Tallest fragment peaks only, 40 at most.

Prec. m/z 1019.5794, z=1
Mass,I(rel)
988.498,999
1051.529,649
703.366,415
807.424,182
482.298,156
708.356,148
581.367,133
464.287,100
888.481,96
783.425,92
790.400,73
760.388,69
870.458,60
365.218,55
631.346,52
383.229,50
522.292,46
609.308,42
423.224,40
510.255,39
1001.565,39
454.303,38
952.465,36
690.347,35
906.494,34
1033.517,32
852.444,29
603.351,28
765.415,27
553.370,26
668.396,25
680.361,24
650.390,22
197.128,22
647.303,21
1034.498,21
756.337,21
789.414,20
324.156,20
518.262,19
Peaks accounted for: 906.494 y8, 631.346 b6, 760.388 b7 +E, 888.481 b8 +K, 870.458 b8-18, 603.351 a6, 1001.565 p-18
Possible sequences:
1) LPSSFVEKL - 90%
2) LPTAVVYGSL - 5%
The fragments do not clearly separate these candidates.
Modified residues: none
Theoretical neutral mass: 1018.5699 Da
Precursor mass error: +2.2 ppm
Bonds covered: 4 of 8
Source protein: Serine/threonine-protein kinase SMG1 (SMG1, Q96Q15)
Position in protein: 515-523
Species: Homo sapiens
Precursor neutral mass: 1018.572 Da
Residues the ladder does not order: P2-V6

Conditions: The sample under study is from Homo sapiens. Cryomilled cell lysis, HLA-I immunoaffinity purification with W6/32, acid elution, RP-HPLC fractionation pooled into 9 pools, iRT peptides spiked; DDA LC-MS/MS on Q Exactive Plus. Digestion: none; peptides measured without protease treatment.